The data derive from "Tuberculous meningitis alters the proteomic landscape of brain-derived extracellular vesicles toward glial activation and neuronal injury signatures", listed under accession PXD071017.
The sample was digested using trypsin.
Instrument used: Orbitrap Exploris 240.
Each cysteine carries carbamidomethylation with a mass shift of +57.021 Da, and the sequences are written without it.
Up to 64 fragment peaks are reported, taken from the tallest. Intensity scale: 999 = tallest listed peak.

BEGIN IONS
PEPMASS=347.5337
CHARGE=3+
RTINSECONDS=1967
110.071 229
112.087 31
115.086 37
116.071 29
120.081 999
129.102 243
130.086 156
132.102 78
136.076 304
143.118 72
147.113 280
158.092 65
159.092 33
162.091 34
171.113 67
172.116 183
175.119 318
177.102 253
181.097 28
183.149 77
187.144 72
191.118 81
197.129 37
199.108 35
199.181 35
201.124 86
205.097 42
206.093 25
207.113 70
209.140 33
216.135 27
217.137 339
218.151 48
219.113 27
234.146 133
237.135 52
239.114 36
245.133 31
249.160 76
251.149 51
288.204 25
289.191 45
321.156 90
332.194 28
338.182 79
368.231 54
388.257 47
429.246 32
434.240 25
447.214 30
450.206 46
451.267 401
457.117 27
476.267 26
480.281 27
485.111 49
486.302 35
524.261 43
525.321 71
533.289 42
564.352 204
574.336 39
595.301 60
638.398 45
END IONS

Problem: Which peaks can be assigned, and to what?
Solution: 147.11 = y1 +K, 218.15 = y2 +A, 289.19 = y3 +A, 388.26 = y4 +V, 525.32 = y5 +H, 638.40 = y6 +L, 368.23 = y7 2+ +P, 205.10 = b2 +GF, 129.10 = y1-H2O, 130.09 = y1-NH3, 201.12 = y2-NH3, 177.10 = a2, 110.07 = imm. H, 120.08 = imm. F

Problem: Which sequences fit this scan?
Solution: GFTPLHVAAK 0.99